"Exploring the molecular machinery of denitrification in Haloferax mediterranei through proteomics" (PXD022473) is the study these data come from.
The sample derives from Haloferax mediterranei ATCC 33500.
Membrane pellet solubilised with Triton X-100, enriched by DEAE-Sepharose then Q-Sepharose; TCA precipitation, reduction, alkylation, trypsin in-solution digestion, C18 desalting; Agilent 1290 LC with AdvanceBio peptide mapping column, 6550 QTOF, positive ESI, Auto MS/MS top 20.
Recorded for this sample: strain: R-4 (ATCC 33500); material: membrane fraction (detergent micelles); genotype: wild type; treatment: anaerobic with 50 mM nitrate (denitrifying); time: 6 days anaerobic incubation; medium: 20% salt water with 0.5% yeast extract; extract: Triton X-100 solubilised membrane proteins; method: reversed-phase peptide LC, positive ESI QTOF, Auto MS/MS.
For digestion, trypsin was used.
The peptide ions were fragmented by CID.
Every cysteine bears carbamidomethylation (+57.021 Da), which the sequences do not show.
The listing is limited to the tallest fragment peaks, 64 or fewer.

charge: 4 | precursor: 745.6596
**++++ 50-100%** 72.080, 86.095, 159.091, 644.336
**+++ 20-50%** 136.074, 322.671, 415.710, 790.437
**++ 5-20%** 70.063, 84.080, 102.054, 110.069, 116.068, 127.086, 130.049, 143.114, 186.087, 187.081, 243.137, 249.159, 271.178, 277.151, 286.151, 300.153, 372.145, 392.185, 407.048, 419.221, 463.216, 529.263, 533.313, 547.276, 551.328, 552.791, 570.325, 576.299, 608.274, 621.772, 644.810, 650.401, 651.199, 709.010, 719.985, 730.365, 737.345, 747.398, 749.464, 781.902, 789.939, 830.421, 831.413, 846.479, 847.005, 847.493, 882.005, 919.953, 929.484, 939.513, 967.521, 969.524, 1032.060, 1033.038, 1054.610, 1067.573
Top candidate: YLDALK[Carbamyl]VAGENAIPRPVTVVWPQQSGK
Certainty: strong, 90%
Other contenders: n/a
Modifications: carbamylation on K6
Calculated monoisotopic mass: 2978.5978 Da
Matched intensity: 73%
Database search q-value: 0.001
Protein match: Extracellular solute-binding protein (rbsB-2, I3R826)
Position in protein: 452-478
Species: Haloferax mediterranei
Residues the ladder does not order: G9-N11, A12-I13, P14-V19, Q24-K27
Assigned peaks: 419.221 (y4), 547.276 (y5), 644.336 (y6), 322.671 (y6 2+), 830.421 (y7), 415.710 (y7 2+), 929.484 (y8), 789.939 (y14 2+), 882.005 (y16 2+), 1032.060 (y19 2+), 1067.573 (y20 2+), 939.513 (y26 3+), 277.151 (b2), 392.185 (b3), 463.216 (b4), 576.299 (b5), 747.398 (b6), 846.479 (b7), 529.263 (y5-H2O), 730.365 (b6-NH3), 967.521 (b18-H2O 2+), 249.159 (a2), 186.087 (internal NA), 271.178 (internal K[Carbamyl]V), 300.153 (internal LDA), 551.328 (internal PRPVT), 650.401 (internal PRPVTV), 70.063 (immonium P), 72.080 (immonium V), 84.080 (immonium K-NH3), 86.095 (immonium L/I), 102.054 (immonium E), 136.074 (immonium Y), 159.091 (immonium W)